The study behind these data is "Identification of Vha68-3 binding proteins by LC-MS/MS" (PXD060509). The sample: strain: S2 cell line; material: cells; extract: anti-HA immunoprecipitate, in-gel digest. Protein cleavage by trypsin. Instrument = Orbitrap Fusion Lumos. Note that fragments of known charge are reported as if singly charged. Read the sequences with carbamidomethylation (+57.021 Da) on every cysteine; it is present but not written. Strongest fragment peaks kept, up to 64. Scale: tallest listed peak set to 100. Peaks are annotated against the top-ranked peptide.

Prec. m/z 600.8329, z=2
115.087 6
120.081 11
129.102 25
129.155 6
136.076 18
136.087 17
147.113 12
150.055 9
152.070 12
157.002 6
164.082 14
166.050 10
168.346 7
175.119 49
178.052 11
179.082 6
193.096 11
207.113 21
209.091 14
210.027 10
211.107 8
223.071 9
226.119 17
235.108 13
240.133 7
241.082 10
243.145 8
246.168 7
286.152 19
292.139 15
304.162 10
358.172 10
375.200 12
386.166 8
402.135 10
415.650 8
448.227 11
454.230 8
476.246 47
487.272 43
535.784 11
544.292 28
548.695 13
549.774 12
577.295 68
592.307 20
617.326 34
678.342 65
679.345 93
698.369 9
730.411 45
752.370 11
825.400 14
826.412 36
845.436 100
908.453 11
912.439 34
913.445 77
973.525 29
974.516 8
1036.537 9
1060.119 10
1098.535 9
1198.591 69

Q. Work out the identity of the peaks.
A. y(7)+ = 845.436, y(1)+ = 175.119, y(6)+ = 730.411, y(8)++ = 487.272, y(5)+ = 617.326, y(8)+ = 973.525, y(9)++ = 544.292, y(2)-H2O+ = 286.152, y(9)-NH3++ = 535.784, y(2)+ = 304.162, internal NKD = 358.172, b(2)-NH3+ = 211.107, b(4)-NH3+ = 454.230

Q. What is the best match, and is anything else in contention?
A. LNKDIEALER [secure]

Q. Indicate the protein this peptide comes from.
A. Myosin heavy chain, non-muscle (zip, Q99323), residues 1481 to 1490; it is shared, with other genes numbering 1.